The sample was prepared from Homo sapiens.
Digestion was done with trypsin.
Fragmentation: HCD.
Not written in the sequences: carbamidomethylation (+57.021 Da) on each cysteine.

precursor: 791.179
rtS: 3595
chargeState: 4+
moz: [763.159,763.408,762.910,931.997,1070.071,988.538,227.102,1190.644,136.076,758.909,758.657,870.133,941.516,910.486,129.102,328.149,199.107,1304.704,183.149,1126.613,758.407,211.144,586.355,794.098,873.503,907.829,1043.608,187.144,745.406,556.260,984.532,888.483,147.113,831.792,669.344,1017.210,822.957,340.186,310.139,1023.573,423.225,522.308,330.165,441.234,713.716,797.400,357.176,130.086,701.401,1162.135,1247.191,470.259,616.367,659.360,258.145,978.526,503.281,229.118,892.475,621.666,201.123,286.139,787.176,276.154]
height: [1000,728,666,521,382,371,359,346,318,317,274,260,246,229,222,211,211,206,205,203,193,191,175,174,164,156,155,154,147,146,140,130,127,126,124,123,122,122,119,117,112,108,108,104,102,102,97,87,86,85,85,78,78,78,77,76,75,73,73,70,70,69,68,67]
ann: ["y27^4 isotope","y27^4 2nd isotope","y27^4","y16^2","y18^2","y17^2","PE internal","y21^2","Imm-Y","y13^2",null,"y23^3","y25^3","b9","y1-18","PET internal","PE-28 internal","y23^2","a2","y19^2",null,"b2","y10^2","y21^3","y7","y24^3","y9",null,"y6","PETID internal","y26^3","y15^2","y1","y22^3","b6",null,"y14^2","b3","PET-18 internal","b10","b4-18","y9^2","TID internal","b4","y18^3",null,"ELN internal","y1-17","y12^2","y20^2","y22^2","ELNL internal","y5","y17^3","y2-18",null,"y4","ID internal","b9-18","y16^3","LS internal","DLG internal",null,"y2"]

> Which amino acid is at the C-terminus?
Lysine (K)

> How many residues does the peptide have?
The peptide has 28 residues.

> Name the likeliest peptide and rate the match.
LPETIDLGALYLSMKDTEKGIKELNLEK 0.99